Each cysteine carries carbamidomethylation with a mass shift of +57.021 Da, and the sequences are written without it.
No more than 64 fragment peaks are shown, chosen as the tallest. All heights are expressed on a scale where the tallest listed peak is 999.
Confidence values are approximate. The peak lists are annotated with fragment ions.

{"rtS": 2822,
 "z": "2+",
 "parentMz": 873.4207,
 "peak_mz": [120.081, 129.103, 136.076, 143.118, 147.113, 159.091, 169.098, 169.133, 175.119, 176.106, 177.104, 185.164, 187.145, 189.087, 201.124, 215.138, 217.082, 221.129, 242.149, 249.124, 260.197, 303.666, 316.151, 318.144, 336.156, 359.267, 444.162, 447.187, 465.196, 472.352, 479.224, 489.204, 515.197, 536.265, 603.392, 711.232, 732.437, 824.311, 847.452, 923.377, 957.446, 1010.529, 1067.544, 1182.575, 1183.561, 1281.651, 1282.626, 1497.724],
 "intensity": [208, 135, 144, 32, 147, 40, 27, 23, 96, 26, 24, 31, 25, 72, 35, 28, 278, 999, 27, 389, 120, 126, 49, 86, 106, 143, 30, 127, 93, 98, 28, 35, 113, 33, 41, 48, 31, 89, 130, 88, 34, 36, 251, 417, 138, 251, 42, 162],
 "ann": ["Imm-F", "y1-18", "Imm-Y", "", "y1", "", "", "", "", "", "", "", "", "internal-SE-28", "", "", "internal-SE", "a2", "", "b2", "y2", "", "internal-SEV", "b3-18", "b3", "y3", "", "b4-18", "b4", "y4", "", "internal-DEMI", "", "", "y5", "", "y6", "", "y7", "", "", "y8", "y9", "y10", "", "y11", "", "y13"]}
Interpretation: TFSEVDGYDEMIVLK
Certainty: 99%
Modifications: none; Molecular formula: C78H120N16O27S; Theoretical neutral mass: 1744.8230 Da; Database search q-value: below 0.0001; Observed mass: 1744.827 Da; Order not shown by the fragments: T1-F2

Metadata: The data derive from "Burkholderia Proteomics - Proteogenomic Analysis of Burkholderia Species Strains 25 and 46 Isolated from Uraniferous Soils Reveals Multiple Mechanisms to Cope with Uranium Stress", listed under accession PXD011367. The material is from Burkholderia sp. H5.7(2011). Conditions of this sample: strain: SRS-46; genome: SAMN08567954; material: cells; treatment: uranyl nitrate; dose: 1000 µM uranium; time: 1 day; medium: 4 M medium with 0.04% yeast extract. The protease here was trypsin. Instrument: Q Exactive.